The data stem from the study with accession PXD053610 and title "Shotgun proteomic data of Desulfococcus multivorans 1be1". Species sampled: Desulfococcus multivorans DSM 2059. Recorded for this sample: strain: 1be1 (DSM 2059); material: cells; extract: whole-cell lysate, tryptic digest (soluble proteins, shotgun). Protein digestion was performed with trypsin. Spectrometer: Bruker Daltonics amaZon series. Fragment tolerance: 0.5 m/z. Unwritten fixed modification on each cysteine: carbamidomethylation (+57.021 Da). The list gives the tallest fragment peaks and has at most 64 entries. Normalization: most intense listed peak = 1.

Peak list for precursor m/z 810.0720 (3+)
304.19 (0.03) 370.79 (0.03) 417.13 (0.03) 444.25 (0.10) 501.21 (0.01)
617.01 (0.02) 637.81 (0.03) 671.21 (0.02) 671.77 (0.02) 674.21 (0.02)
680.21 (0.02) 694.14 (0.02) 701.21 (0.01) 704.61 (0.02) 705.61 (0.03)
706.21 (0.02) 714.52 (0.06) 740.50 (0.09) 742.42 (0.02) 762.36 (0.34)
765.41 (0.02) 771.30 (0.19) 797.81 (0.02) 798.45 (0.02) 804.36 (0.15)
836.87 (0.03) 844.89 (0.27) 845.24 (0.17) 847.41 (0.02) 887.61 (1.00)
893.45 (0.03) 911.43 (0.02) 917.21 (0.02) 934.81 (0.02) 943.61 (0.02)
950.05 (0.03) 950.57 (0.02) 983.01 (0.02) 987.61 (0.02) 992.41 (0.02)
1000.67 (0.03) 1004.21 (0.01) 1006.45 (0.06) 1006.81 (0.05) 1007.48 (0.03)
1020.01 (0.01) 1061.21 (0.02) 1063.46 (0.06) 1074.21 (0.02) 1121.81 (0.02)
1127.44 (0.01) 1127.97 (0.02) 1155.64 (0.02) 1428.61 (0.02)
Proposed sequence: YGAVNVMSDFAGESIFPLLLER [high, 90%]
Mods: none
Precursor error: -8.3 ppm
Backbone bonds with an ion: 8 of 21
Protein's organism: Desulfococcus multivorans
Order not fixed by the main ion series: Y1-A11, G12-S14, E21-R22
Explained peaks:
m/z 304.19: y2
m/z 417.13: y3
m/z 740.50: y6
m/z 370.79: y6^2
m/z 887.61: y7
m/z 444.25: y7^2
m/z 1000.67: y8
m/z 637.81: y11^2
m/z 1428.61: b14
m/z 771.30: b15^2
m/z 844.89: b16^2
m/z 893.45: b17^2
m/z 950.05: b18^2
m/z 1006.45: b19^2
m/z 762.36: b15-18^2